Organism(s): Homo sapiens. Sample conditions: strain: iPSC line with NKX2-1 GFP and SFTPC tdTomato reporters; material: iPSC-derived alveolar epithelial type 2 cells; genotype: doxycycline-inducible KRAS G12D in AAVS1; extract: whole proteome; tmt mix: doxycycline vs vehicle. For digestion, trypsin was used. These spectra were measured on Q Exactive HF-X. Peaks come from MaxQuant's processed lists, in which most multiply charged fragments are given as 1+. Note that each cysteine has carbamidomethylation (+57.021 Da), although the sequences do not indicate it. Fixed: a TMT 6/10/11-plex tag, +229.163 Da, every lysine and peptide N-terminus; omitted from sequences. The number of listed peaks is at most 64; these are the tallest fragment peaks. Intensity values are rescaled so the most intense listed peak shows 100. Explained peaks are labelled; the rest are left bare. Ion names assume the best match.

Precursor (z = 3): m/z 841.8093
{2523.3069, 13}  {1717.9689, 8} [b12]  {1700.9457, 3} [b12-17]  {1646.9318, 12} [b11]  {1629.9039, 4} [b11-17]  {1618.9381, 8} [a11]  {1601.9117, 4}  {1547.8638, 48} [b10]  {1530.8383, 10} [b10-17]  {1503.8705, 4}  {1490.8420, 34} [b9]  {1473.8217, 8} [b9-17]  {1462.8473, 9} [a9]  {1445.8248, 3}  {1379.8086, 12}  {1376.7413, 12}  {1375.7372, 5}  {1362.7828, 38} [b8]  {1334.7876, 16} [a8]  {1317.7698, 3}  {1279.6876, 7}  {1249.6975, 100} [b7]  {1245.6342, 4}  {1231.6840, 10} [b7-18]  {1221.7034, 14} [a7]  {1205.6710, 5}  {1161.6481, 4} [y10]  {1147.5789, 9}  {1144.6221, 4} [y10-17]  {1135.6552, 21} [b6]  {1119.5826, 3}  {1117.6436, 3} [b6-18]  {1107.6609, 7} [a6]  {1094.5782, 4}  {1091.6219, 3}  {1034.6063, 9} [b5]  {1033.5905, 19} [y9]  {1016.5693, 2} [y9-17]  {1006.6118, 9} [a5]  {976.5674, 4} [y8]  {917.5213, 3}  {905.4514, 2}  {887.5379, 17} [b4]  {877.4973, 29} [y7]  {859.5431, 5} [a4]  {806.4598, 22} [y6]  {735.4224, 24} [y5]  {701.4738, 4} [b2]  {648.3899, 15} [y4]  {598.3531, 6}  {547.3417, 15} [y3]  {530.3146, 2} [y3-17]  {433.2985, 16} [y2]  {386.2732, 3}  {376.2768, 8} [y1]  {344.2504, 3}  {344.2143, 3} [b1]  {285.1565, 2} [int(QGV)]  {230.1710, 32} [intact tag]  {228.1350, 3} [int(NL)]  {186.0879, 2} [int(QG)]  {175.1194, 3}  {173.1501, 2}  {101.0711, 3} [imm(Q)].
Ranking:
  NKGEFTNLQGVAASTNGK, probability 0.99
Chemical formula: C101[13C]12H186N27[15N]3O34; Calculated mass: 2522.4061 Da; Matched intensity: 84%; Bonds covered: 16 of 17; Source protein: Tripartite motif-containing protein 2 (TRIM2, Q9C040); Residues: 482-499; Neutral mass: 2522.406 Da; Order not fixed by the main ion series: G3-E4